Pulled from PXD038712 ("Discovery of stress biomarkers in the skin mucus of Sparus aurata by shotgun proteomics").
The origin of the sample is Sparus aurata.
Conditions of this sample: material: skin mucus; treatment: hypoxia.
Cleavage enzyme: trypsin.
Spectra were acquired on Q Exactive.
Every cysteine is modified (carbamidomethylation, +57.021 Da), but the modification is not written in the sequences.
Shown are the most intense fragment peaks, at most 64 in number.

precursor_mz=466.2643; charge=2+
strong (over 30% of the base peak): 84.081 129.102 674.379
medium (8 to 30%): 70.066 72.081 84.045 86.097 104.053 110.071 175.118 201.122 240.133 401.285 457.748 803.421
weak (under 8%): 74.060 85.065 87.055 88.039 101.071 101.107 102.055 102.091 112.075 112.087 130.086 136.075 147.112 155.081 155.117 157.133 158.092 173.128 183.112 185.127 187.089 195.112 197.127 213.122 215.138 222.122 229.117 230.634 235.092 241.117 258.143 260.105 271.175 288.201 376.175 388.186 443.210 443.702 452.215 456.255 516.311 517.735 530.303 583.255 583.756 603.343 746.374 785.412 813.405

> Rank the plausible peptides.
- KEASDLLR (confidence 99%)

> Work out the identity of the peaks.
  175.118 y1
  288.201 y2
  401.285 y3
  516.311 y4
  603.343 y5
  674.379 y6
  803.421 y7
  258.143 b2
  158.092 y1-NH3
  271.175 y2-NH3
  785.412 y7-H2O
  240.133 b2-H2O
  241.117 b2-NH3
  101.107 a1
  457.748 p-NH3++
  84.045 imm(E-H2O)
  84.081 imm(K-NH3)
  86.097 imm(L/I)
  88.039 imm(D)
  102.055 imm(E)
  112.087 imm(R-NH3)

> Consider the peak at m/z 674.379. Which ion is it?
The identity of the m/z 674.379 peak is y6: the last 6 residues (ASDLLR), charge 1+.

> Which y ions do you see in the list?
y1, y2, y3, y4, y5, y6 and y7.

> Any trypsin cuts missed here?
Yes: after K1 (1 in all).